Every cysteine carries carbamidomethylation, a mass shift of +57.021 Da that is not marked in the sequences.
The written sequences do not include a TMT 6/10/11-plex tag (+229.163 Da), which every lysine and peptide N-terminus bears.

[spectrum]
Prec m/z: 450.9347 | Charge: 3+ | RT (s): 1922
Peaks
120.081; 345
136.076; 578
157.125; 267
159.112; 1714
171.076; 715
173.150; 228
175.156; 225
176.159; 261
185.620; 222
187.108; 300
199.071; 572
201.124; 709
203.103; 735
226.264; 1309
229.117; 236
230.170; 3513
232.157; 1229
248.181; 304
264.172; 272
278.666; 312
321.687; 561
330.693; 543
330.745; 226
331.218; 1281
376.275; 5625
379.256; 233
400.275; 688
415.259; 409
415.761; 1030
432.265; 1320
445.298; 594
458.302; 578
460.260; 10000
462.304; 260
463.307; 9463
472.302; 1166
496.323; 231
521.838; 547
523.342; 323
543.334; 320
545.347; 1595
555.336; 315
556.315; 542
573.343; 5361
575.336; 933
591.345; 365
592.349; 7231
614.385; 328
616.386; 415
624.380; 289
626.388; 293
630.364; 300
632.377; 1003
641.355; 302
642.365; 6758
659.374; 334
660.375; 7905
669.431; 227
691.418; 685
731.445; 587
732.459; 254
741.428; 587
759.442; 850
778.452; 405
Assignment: TEISVESK 0.99
Mods: only the fixed ones; Molecular formula: C53[13C]8H105N11[15N]2O20; Calculated mass: 1349.7808 Da; Intensity explained: 79%; Bonds covered: 7 of 7; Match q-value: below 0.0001; Protein's organism: Homo sapiens; Order not fixed by the main ion series: none
Fragment matches: 376.275: y1, 463.307: y2, 232.157: y2++, 592.349: y3, 691.418: y4, 778.452: y5, 331.218: b1, 460.260: b2, 573.343: b3, 660.375: b4, 759.442: b5, 445.298: y2-H2O, 555.336: b3-H2O, 642.365: b4-H2O, 741.428: b5-H2O, 432.265: a2, 545.347: a3, 632.377: a4, 731.445: a5, 159.112: int. SV-CO, 187.108: int. SV, 201.124: int. IS, 229.117: int. VE, 230.170: cleaved tag

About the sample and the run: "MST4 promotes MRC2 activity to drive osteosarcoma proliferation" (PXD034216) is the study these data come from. The sample is from Homo sapiens. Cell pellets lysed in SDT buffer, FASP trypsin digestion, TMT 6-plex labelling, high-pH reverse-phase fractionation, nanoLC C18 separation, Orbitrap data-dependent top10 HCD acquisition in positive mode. Experimental condition: strain: SaOS-2; material: osteosarcoma cells; tmt mix: MST4 overexpression and empty vector control, three replicates each. The digest was prepared with trypsin. The instrument in this experiment was Orbitrap Fusion; ions were fragmented by HCD.